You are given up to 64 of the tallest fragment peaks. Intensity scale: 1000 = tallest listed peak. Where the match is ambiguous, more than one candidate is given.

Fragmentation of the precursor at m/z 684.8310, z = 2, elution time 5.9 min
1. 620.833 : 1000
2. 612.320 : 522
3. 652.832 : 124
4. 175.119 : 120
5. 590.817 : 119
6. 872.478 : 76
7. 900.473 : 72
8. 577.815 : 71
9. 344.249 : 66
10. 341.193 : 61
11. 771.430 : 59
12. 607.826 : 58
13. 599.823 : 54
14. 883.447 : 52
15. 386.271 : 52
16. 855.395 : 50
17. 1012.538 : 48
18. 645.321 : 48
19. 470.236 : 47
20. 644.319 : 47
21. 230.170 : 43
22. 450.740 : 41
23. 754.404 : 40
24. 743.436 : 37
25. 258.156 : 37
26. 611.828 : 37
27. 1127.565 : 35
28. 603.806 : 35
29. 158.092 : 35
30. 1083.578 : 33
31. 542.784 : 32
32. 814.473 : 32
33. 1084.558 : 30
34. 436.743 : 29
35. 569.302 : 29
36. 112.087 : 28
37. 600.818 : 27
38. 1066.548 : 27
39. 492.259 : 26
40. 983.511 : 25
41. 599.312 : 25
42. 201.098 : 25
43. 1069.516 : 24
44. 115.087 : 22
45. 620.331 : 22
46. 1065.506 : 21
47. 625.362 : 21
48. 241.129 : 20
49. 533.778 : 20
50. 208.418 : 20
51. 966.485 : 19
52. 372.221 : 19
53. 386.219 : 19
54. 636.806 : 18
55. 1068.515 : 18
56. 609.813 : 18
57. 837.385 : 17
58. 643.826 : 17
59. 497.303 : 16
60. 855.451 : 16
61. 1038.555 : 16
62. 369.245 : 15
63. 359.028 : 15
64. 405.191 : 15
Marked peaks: 175.119 -> y1 +R; 386.271 -> b1 +[TMT6plex]-R; 771.430 -> b4 +QQE; 386.219 -> b4 2+; 900.473 -> b5 +E; 450.740 -> b5 2+; 158.092 -> y1-NH3; 258.156 -> y2-CH4SO; 405.191 -> y3-CH4SO; 497.303 -> b2-NH3; 625.362 -> b3-NH3; 754.404 -> b4-NH3; 883.447 -> b5-NH3; 983.511 -> b6-CH4SO; 743.436 -> a4; 872.478 -> a5; 652.832 -> prec-CH4SO 2+; 112.087 -> immonium R-NH3; 230.170 -> cleaved tag
Proposed peptide: [TMT6plex]-RQQEEM[Oxidation]M[Oxidation]R
Confidence in the match: very likely
Next best: none in contention
Calculated monoisotopic mass: 1367.6489 Da
Precursor mass error: -1.0 ppm
Explained intensity: 24%
Bond coverage: 4 of 7
Protein match: Non-POU domain-containing octamer-binding protein (NONO, Q15233)
Location: 357-364
Stretches of unproven order: Q2-E4

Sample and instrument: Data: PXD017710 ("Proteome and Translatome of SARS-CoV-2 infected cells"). Species sampled: Homo sapiens. Conditions of this sample: run type: fraction series; material: cells; fraction: 2. Proteins were cut into peptides with trypsin. The instrument was Q Exactive HF, and the fragmentation method was HCD.